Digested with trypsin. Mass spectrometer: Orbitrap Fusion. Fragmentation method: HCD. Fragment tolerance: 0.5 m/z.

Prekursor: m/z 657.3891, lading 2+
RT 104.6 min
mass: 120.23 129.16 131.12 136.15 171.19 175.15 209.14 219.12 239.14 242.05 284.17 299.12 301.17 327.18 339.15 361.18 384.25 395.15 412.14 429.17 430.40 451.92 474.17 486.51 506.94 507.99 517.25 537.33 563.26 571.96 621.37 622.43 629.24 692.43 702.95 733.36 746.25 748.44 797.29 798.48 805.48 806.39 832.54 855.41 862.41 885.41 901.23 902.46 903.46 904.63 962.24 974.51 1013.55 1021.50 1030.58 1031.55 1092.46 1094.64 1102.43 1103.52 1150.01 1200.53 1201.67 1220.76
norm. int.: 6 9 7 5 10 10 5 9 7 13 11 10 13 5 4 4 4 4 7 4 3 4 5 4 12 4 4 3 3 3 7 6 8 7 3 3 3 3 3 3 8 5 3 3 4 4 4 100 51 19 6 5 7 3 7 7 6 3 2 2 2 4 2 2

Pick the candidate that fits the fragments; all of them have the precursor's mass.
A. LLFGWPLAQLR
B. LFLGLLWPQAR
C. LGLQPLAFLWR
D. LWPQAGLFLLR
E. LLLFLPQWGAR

Which one? C, LGLQPLAFLWR. b and y ions that find a matching peak: 3 for A, 2 for B, 15 for C, 4 for D and 3 for E.

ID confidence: 99%
Identified fragments:
y7 902.46
y7+i 903.46
b3 284.17
b2 171.19
y1 175.15
y6 805.48
y4 621.37
y5 692.43
b4 412.14
y8 1030.58
y8-NH3 1013.55
b6 622.43
immonium F 120.23
y3 474.17
y6+i 806.39
b4-NH3 395.15
y2 361.18
a4 384.25
y7-NH3 885.41
y7^2 451.92